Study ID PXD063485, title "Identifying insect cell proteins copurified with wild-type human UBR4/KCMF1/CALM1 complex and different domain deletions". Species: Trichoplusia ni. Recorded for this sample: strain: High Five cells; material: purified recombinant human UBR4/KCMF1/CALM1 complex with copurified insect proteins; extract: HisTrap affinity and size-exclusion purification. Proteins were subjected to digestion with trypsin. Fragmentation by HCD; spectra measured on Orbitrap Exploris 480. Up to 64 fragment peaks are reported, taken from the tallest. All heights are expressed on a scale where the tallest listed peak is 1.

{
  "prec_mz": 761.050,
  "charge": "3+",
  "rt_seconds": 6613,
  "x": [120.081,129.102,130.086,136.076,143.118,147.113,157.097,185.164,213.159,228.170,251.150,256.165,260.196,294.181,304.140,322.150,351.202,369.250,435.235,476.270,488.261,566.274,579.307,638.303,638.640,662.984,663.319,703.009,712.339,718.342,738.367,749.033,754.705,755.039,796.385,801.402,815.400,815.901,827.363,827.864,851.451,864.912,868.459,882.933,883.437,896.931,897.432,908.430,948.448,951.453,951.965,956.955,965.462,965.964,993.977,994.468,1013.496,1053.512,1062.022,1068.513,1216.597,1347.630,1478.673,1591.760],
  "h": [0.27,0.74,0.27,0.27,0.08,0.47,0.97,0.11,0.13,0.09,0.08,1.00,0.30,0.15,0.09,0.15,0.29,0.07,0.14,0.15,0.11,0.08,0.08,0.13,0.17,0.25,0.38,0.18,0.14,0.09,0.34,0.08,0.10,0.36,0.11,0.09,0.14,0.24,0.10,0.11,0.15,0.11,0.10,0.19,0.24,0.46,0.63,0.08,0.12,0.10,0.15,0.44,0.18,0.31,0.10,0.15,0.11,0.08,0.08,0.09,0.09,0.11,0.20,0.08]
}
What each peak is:
| m/z | ion |
|---|---|
| 147.113 | y1 |
| 260.196 | y2 |
| 476.270 | y4 |
| 738.367 | y6 |
| 851.451 | y7 |
| 1216.597 | y10 |
| 1347.630 | y11 |
| 1478.673 | y12 |
| 1591.760 | y13 |
| 796.385 | y13^2 |
| 864.912 | y14^2 |
| 908.430 | y15^2 |
| 956.955 | y16^2 |
| 638.303 | y16^3 |
| 1013.496 | y17^2 |
| 157.097 | b1 |
| 256.165 | b2 |
| 369.250 | b3 |
| 130.086 | y1-17 |
| 948.448 | y16-17^2 |
| 129.102 | a1 |
| 228.170 | a2 |
| 185.164 | int. VL-28 |
| 213.159 | int. VL |
| 251.150 | int. HL |
| 304.140 | int. PSH-18 |
| 322.150 | int. PSH |
| 435.235 | int. LPSH |
| 566.274 | int. PSHLM |
| 120.081 | imm F |
| 638.640 | y16^3 M+1 |
Leading candidate: (carb)-LVLPSHLMMNNHIFDSELK
Chance of being right: 0.90
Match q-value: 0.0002 | Observed mass: 2280.128 Da | Residues the ladder does not order: N10-H12, F14-D15, S16-E17